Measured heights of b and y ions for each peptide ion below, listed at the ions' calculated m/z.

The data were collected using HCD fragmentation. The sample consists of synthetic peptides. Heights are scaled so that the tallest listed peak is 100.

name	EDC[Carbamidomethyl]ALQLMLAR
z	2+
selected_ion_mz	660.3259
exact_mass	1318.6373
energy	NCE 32
175.12(100) [y1]
245.08(11) [b2]
246.16(35) [y2]
359.24(27) [y3]
405.11(15) [b3]
476.14(5) [b4]
490.28(40) [y4]
538.29(6) [y9++]
603.36(61) [y5]
717.29(1) [b6]
731.42(67) [y6]
844.51(76) [y7]
915.54(43) [y8]
1075.58(10) [y9]
1190.60(1) [y10]

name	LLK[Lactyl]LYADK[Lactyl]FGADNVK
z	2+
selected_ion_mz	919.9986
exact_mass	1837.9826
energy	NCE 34
147.11(14) [y1]
227.18(17) [b2]
246.18(4) [y2]
360.22(16) [y3]
427.29(100) [b3]
475.25(13) [y4]
540.38(10) [b4]
546.29(11) [y5]
603.31(35) [y6]
750.38(32) [y7]
950.49(30) [y8]
1065.52(28) [y9]
1136.56(43) [y10]
1299.62(64) [y11]
1412.71(35) [y12]
1612.82(11) [y13]

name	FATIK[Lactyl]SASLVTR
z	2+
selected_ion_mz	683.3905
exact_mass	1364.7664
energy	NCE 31
175.12(13) [y1]
219.11(28) [b2]
276.17(13) [y2]
320.16(41) [b3]
375.24(7) [y3]
396.22(1) [b7++]
433.24(2) [b4]
467.27(15) [y8++]
488.32(10) [y4]
496.28(1) [b9++]
523.81(7) [y9++]
574.34(1) [y10++]
575.35(15) [y5]
596.33(1) [b11++]
609.86(1) [y11++]
633.36(1) [b5]
646.39(25) [y6]
720.39(1) [b6]
733.42(100) [y7]
791.43(1) [b7]
933.54(87) [y8]
1046.62(22) [y9]
1147.67(22) [y10]
1218.71(3) [y11]

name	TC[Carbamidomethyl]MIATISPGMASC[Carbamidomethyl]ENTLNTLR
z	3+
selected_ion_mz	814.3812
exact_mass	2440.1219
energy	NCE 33
175.12(48) [y1]
262.09(63) [b2]
288.20(16) [y2]
389.25(13) [y3]
393.13(48) [b3]
503.29(43) [y4]
506.21(22) [b4]
577.25(7) [b5]
604.29(5) [y10++]
616.38(32) [y5]
678.29(10) [b6]
717.43(26) [y6]
782.37(56) [y14++]
791.38(6) [b7]
825.88(13) [y15++]
831.47(52) [y7]
878.41(10) [b8]
960.51(48) [y8]
1120.54(42) [y9]
1207.57(100) [y10]
1278.61(55) [y11]
1409.65(10) [y12]
1466.67(18) [y13]
1563.73(24) [y14]
1650.76(11) [y15]

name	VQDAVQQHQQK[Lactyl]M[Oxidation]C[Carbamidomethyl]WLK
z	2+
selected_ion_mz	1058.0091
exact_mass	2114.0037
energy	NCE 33
147.11(24) [y1]
228.13(80) [b2]
260.20(69) [y2]
343.16(90) [b3]
414.20(100) [b4]
446.28(35) [y3]

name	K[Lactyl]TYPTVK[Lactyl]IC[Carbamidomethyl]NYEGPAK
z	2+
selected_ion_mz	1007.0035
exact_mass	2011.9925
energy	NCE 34
147.11(18) [y1]
218.15(6) [y2]
302.17(88) [b2]
315.20(32) [y3]
372.22(98) [y4]
465.23(100) [b3]
501.27(43) [y5]
664.33(38) [y6]
762.40(7) [b6]
778.37(33) [y7]

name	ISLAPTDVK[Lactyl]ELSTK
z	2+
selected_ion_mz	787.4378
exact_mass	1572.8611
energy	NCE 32
147.11(9) [y1]
201.12(40) [b2]
248.16(3) [y2]
314.21(35) [b3]
335.19(7) [y3]
385.24(10) [b4]
448.28(4) [y4]
482.30(1) [b5]
577.32(9) [y5]
595.32(48) [y10++]
630.84(9) [y11++]
698.37(1) [b7]
777.44(10) [y6]
797.44(1) [b8]
876.50(10) [y7]
991.53(8) [y8]
997.56(1) [b9]
1092.58(9) [y9]
1126.60(1) [b10]
1189.63(100) [y10]
1260.67(18) [y11]
1373.75(5) [y12]
1427.76(1) [b13]
1460.78(2) [y13]

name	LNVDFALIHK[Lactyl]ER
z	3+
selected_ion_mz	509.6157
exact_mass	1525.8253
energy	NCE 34
175.12(28) [y1]
228.13(45) [b2]
304.16(8) [y2]
321.17(26) [y4++]
327.20(2) [b3]
377.71(12) [y5++]
434.26(13) [y6++]
469.77(18) [y7++]
504.28(37) [y3]
543.31(22) [y8++]
600.82(19) [y9++]
641.34(100) [y4]
650.36(7) [y10++]
707.38(3) [y11++]
754.42(74) [y5]
867.50(46) [y6]
938.54(33) [y7]
1085.61(16) [y8]
1200.64(26) [y9]

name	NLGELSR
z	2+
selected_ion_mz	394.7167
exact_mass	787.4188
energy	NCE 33
175.12(26) [y1]
228.13(9) [b2]
262.15(12) [y2]
285.16(1) [b3]
375.24(24) [y3]
504.28(13) [y4]
561.30(100) [y5]
674.38(8) [y6]